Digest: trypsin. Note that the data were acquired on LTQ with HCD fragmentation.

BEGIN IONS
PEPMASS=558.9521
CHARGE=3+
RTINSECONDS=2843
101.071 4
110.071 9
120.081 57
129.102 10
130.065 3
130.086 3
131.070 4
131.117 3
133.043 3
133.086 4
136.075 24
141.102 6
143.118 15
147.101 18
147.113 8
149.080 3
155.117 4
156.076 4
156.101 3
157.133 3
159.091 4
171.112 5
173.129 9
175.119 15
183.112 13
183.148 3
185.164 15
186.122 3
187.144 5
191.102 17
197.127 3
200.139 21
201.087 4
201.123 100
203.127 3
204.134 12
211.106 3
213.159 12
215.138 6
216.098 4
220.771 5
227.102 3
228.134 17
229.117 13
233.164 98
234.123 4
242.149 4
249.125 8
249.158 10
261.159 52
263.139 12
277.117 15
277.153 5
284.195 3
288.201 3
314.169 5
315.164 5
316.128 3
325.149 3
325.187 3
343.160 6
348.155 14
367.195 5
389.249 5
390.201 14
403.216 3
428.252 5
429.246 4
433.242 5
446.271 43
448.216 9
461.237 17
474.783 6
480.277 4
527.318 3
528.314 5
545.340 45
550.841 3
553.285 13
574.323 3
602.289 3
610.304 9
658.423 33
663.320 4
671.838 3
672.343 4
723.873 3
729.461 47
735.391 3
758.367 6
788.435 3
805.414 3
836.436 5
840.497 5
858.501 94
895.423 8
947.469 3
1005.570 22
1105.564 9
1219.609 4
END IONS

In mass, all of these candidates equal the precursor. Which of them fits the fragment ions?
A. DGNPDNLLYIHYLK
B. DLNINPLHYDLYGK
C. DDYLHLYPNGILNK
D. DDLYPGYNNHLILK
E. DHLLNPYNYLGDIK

DLNINPLHYDLYGK, labeled B. In terms of matched b and y ions, the counts are 1 for A, 14 for B, 2 for C, 2 for D and 2 for E.

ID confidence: 0.99
Peak assignments: a2 (201.123); imm. Y (136.075); y9^2 (553.285); b2 (229.117); y2 (204.134); y1-18 (129.102); imm. H (110.071); y9 (1105.564); y7^2 (448.216); y10^2 (610.304); y7 (895.423); y1 (147.113); y6 (758.367); b3 (343.160); a3 (315.164); y3 (367.195); y4 (480.277); y10 (1219.609); b2-18 (211.106); int. INP (325.187); b3-18 (325.149); y2-18 (186.122); y1-17 (130.086); y12^2 (723.873)